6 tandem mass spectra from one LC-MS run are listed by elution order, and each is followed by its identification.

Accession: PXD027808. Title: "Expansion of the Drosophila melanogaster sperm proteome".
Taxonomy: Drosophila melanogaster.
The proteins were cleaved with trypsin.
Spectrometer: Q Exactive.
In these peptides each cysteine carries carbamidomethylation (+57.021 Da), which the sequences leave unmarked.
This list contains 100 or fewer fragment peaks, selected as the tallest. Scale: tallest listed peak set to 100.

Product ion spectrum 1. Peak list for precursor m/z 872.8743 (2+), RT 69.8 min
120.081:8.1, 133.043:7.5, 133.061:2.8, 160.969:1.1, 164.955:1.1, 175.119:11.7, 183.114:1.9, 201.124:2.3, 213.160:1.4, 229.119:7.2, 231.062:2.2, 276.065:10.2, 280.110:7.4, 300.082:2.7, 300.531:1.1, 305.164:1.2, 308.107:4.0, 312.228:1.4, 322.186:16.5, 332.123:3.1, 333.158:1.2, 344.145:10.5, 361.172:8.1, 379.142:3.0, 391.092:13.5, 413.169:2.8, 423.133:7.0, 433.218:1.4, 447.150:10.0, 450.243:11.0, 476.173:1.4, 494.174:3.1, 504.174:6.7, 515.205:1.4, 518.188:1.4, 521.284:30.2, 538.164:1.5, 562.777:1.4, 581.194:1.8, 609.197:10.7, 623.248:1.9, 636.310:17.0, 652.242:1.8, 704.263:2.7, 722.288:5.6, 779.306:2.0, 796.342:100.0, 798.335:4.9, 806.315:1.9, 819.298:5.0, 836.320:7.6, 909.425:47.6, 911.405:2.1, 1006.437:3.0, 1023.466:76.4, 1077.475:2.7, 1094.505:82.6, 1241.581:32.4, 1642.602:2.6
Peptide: IDDCFANICDAQFR
Match confidence: 99%
Protein's organism: Drosophila melanogaster
Identified fragments:
120.081	Imm-F
133.043	Imm-C(cam)
175.119	y1
201.124	a2
229.119	b2
231.062	internal DD
276.065	internal DC
280.110	internal CF-28
305.164	y2-17
308.107	internal CF
322.186	y2
333.158	internal FAN
344.145	b3
379.142	internal CFA
391.092	internal DDC
423.133	internal DCF
433.218	y3-17
450.243	y3
494.174	internal DCFA
504.174	b4
521.284	y4
538.164	internal DDCF
636.310	y5
704.263	b6-18
722.288	b6
779.306	y6-17
796.342	y6
819.298	b7-17
836.320	b7
909.425	y7
1006.437	y8-17
1023.466	y8
1077.475	y9-17
1094.505	y9
1241.581	y10

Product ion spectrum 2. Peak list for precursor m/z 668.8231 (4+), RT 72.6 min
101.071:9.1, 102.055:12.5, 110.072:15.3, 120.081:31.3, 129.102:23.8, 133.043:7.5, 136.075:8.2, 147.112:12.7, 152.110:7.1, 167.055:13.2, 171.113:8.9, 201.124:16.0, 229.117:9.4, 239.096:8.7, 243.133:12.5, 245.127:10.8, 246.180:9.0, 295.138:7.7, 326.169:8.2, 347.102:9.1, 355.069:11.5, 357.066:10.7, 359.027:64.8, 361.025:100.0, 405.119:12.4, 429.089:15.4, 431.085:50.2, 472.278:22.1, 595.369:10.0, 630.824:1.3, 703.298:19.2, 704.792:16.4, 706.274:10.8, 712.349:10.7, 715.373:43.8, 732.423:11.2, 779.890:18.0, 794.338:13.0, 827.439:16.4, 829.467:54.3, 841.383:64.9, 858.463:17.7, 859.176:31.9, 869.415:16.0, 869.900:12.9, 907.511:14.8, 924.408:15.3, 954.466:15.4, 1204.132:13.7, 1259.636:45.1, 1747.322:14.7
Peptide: VVHDNFEICEGLMTTVHAATATQK
Match confidence: 90%
Protein's organism: Drosophila melanogaster
Identified fragments:
101.071	Imm-Q
102.055	Imm-E
110.072	Imm-H
120.081	Imm-F
129.102	y1-18
133.043	Imm-C(cam)
147.112	y1
347.102	internal CEG
712.349	b6
715.373	y14(2+)
779.890	y15(2+)
827.439	y8
841.383	b7
954.466	b8
1259.636	y12

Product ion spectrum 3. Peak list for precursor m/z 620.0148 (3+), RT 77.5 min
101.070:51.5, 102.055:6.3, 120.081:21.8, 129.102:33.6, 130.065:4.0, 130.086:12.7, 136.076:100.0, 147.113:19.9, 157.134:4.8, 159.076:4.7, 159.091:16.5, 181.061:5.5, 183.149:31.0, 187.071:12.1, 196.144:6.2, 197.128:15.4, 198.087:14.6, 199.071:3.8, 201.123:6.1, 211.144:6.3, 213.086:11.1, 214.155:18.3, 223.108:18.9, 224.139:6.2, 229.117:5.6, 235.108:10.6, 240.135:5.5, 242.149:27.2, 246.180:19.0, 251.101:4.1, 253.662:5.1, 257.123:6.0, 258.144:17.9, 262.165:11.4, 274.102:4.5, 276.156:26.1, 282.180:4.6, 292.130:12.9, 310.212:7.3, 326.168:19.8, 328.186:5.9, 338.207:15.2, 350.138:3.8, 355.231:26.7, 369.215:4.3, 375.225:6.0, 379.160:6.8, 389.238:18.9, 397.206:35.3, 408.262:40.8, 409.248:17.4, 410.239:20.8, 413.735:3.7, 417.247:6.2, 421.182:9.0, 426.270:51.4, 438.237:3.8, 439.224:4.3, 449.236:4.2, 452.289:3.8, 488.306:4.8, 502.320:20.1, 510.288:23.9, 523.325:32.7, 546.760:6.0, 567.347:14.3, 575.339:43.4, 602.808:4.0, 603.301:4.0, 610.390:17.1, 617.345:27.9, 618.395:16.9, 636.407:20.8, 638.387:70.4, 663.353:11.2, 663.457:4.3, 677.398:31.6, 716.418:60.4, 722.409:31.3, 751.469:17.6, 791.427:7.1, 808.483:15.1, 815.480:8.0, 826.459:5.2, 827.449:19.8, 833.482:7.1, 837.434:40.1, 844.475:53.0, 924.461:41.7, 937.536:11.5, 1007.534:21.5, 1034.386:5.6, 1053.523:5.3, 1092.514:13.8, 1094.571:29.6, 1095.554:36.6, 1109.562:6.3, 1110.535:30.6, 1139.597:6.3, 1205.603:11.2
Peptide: QLIAPIQSYQVDLIEK
Match confidence: 99%
Protein's organism: Drosophila melanogaster
Identified fragments:
101.070	a1
102.055	Imm-E
129.102	y1-18
130.086	y1-17
136.076	Imm-Y
147.113	y1
183.149	internal PI-28
201.123	internal DL-28
211.144	internal PI
214.155	a2
223.108	internal SY-28
224.139	b2-18
229.117	internal DL
242.149	b2
251.101	internal SY
258.144	y2-18
276.156	y2
282.180	internal IAP
292.130	internal YQ
328.186	internal VDL
338.207	b3-17
355.231	b3
379.160	internal QSY
389.238	y3
408.262	b4-18
409.248	b4-17
410.239	internal APIQ
413.735	y7-18(2+)
426.270	b4
502.320	y4
523.325	b5
602.808	y10-18(2+)
603.301	y10-17(2+)
617.345	y5
618.395	b6-18
636.407	b6
716.418	y6
826.459	y7-18
827.449	y7-17
833.482	b8-18
844.475	y7
1007.534	y8
1094.571	y9
1205.603	y10-17

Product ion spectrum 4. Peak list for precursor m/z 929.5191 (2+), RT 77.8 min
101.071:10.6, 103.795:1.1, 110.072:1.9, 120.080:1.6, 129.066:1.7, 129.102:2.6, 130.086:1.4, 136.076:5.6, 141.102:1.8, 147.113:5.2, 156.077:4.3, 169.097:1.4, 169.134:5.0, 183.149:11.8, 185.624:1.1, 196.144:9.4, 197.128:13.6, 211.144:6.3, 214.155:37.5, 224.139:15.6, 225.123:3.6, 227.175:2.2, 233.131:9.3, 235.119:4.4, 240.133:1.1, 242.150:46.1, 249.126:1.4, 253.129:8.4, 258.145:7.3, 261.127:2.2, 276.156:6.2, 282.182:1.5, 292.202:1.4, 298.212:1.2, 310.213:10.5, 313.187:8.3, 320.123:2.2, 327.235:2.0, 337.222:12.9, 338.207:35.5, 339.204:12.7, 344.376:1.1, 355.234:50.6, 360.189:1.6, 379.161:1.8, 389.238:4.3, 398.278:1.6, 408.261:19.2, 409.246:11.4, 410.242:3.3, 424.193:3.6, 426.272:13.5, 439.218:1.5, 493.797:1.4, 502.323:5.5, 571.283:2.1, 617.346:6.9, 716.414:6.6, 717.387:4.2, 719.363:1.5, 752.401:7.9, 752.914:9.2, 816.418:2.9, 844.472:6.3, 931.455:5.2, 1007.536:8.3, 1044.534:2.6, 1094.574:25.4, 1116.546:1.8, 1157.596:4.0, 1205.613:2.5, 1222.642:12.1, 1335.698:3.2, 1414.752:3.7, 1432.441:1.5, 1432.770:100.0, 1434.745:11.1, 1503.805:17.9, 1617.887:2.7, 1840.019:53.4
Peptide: QLIAPIQSYQVDLIEK
Match confidence: 99%
Protein's organism: Drosophila melanogaster
Identified fragments:
101.071	a1
129.102	y1-18
130.086	y1-17
136.076	Imm-Y
141.102	internal AP-28
147.113	y1
169.097	internal AP
183.149	internal PI-28
211.144	internal PI
214.155	a2
224.139	b2-18
225.123	b2-17
227.175	internal LI
242.150	b2
258.145	y2-18
276.156	y2
282.182	internal IAP
298.212	internal LIA
327.235	a3
337.222	b3-18
338.207	b3-17
339.204	internal PIQ
355.234	b3
379.161	internal QSY
389.238	y3
398.278	a4
408.261	b4-18
409.246	b4-17
410.242	internal APIQ
426.272	b4
502.323	y4
617.346	y5
716.414	y6
752.401	y13(2+)
844.472	y7
1007.536	y8
1094.574	y9
1205.613	y10-17
1222.642	y10
1335.698	y11
1414.752	y12-18
1432.770	y12
1503.805	y13

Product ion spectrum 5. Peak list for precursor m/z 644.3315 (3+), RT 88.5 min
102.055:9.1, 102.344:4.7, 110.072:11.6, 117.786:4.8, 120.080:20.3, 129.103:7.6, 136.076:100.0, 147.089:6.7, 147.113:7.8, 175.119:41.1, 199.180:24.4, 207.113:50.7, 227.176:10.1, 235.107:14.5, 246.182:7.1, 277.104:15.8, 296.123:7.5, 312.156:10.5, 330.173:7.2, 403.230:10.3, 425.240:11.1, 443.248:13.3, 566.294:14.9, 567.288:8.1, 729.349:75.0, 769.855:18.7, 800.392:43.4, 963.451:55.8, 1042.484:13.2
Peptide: ILDTLPSEVYAYYIDR
Match confidence: 99%
Protein's organism: Drosophila melanogaster
Identified fragments:
102.055	Imm-E
136.076	Imm-Y
175.119	y1
199.180	a2
207.113	internal YA-28
227.176	b2
235.107	internal YA
403.230	y3
425.240	b4-18
443.248	b4
566.294	y4
729.349	y5
800.392	y6
963.451	y7

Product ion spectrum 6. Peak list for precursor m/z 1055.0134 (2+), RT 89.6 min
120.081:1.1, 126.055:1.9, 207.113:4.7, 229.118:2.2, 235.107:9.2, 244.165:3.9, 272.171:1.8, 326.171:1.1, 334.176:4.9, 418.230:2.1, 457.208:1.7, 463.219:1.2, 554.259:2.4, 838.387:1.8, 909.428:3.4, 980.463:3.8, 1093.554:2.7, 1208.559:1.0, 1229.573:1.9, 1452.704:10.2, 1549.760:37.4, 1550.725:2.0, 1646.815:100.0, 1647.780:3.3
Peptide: SFVEPPPFDLAASFADSSPK
Match confidence: 99%
Protein's organism: Drosophila melanogaster
Identified fragments:
120.081	Imm-F
207.113	a2
229.118	internal VE
235.107	b2
244.165	y2
326.171	internal VEP
334.176	b3
418.230	y4
457.208	internal PPFD
463.219	b4
554.259	internal PPPFD
838.387	y8
909.428	y9
980.463	y10
1093.554	y11
1208.559	y12
1452.704	y14
1549.760	y15
1646.815	y16